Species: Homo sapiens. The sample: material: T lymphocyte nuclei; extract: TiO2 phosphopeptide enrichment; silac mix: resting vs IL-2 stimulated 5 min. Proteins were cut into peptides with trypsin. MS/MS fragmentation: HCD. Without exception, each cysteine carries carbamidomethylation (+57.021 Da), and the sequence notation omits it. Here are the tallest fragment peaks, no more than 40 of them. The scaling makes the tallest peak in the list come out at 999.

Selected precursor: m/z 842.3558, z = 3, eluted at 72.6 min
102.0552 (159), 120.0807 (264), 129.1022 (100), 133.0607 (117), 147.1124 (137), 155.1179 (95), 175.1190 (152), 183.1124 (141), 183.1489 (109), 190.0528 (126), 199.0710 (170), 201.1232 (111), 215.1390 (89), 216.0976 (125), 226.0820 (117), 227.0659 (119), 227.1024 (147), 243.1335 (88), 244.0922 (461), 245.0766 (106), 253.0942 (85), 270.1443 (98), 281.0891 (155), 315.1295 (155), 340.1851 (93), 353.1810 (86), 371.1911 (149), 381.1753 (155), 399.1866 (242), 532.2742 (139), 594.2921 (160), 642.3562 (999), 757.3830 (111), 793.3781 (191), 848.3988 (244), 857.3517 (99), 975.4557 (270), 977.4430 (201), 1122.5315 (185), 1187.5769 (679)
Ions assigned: 175.1190 -> y1, 642.3562 -> y5, 757.3830 -> y6, 975.4557 -> y8, 1122.5315 -> y9, 244.0922 -> b2, 315.1295 -> b3, 226.0820 -> b2-H2O, 227.0659 -> b2-NH3, 216.0976 -> a2, 353.1810 -> internal-QLE-H2O, 371.1911 -> internal-QLE, 102.0552 -> immonium E, 120.0807 -> immonium F
Candidate peptides: {"DQAENEDGAQENTFSMDPQLER at M+1": "highly likely, 90%"}
Formula: C101H154N30O44S; Calculated mass: 2523.0456 Da; Backbone bonds with an ion: 7 of 21; Source protein: Dynamin-2 (DNM2, P50570); Protein positions: 630-651; Neutral mass: 2524.046 Da (M+1 peak); Stretches of unproven order: D1-Q2, E4-T13, S15-M16, P18-E21